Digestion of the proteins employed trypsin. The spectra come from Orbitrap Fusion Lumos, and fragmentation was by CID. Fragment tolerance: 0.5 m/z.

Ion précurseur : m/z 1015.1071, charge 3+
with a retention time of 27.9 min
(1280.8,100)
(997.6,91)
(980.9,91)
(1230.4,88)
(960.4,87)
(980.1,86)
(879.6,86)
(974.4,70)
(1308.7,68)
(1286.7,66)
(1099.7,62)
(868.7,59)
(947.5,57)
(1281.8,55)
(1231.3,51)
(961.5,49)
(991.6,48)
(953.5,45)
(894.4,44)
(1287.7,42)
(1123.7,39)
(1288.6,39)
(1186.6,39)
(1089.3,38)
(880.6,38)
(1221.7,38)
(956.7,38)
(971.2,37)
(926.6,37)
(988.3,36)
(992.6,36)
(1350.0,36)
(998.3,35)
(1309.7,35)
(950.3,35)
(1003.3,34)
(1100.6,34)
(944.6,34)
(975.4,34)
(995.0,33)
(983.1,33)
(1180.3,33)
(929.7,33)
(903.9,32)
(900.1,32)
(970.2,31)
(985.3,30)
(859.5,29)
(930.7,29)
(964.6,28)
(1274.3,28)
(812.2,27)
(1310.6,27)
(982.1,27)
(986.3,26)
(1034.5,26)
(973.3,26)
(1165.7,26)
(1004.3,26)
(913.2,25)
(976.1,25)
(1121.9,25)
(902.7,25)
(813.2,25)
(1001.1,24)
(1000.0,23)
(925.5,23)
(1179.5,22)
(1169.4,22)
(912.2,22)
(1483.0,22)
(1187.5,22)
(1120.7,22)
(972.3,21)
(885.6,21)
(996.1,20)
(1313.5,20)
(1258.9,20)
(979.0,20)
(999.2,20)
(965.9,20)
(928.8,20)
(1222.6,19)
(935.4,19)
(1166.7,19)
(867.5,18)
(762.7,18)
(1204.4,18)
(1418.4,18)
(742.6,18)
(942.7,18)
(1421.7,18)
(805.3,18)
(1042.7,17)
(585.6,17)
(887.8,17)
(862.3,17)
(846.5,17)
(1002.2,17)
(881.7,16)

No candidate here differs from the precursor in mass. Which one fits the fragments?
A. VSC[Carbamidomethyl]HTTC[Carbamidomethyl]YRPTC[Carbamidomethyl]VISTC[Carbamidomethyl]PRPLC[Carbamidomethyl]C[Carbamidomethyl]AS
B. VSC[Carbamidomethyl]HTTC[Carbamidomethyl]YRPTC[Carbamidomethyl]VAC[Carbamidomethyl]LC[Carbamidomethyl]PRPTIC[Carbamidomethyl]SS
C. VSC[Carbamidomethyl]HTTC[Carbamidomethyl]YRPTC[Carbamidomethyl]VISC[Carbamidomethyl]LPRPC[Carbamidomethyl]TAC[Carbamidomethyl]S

Answer: A
Compare the matched b and y ions: 19 for A, 10 for B and 15 for C.

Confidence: firm
Ion assignments:
762.7	b12++
812.2	b13++ or b20+++
846.5	b7 or y7-NH3
859.5	b14-H2O++
868.7	b14++
912.2	b15++
956.7	b23+++
960.4	y8
961.5	y8 isotope
1042.7	b17++
1099.7	y18++
1120.7	y9
1165.7	b9
1166.7	b9 isotope
1179.5	y19++
1221.7	y10
1222.6	y10 isotope
1230.4	y20++
1274.3	b21++
1280.8	y21++
1308.7	y11
1309.7	y11 isotope
1421.7	y12